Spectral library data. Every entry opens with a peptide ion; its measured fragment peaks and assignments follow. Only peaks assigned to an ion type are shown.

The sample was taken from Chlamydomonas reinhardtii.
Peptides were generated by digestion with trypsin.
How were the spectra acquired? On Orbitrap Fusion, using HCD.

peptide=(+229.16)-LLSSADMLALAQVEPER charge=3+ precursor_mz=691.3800
(816.468,100) b6
(947.509,96) b7
(828.422,63) y7
(757.385,38) y6
(941.508,36) y8
(1012.543,34) y9
(401.214,32) y3
(1131.629,29) b9
(629.326,27) y5
(530.257,21) y4
(1060.594,18) b8
(104.053,15) imm M
(175.119,9) y1
(740.361,9) y6-NH3
(384.185,7) y3-NH3
(456.339,6) b2
(1125.631,6) y10
(185.129,5) LA internal
(701.441,5) b5
(739.378,5) y6-H2O
(370.189,4) y6-H2O^2
(299.173,4) AQV internal
(357.179,4) QVE internal
(543.370,4) b3
(157.132,4) LA-CO internal
(1244.714,4) b10
(200.103,4) AQ internal
(512.245,3) y4-H2O
(230.169,3) tag ion
(612.394,3) b4-H2O
(343.254,2) b1
(274.104,2) SAD internal
(798.462,2) b6-H2O
(811.399,2) y7-NH3
(313.186,2) LAQ internal
(101.070,2) imm Q
Confidence: 0.99

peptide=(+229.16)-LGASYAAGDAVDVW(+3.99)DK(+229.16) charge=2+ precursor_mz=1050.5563
(376.276,100) y1
(230.171,90) tag ion
(1035.530,66) b9
(780.448,61) y4
(721.408,51) b5
(1065.581,47) y7
(343.254,42) b1
(1320.676,39) b12
(792.449,38) b6
(558.346,33) b4
(1237.635,31) y9
(863.488,31) b7
(1042.045,30) p-NH3^2
(895.482,26) y5
(471.314,26) b3
(1379.693,25) y11
(1308.670,24) y10
(681.377,21) y3
(1106.571,21) b10
(315.259,19) a1
(491.301,18) y2
(1205.628,16) b11
(400.276,15) b2
(994.539,15) y6
(1041.556,15) p-H2O^2
(693.414,14) a5
(1542.762,10) y12
(1629.816,9) y13
(443.319,9) a3
(920.517,9) b8
(540.341,8) b4-H2O
(1724.852,7) b15
Confidence: 0.90

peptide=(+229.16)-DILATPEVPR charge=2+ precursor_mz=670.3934
(743.452,100) b5
(969.548,87) b7
(345.198,68) b1
(995.592,59) y9
(882.507,56) y8
(371.241,56) y3
(642.405,55) b4
(255.145,54) y2-NH3
(458.282,49) b2
(769.423,48) y7
(571.368,45) b3
(597.338,37) y5
(1068.616,35) b8
(272.172,32) y2
(230.171,29) tag ion
(661.390,25) p-H2O^2
(175.119,21) y1
(698.384,21) y6
(430.288,19) a2
(725.442,17) b5-H2O
(227.103,15) PE internal
(941.552,9) a7
(1040.625,8) a8
(326.172,7) PEV internal
(354.215,6) y3-NH3
(543.371,6) a3
(112.087,5) imm R-NH3
(580.310,5) y5-NH3
(158.092,5) y1-NH3
(199.108,4) TP internal
(614.412,3) a4
Confidence: 0.99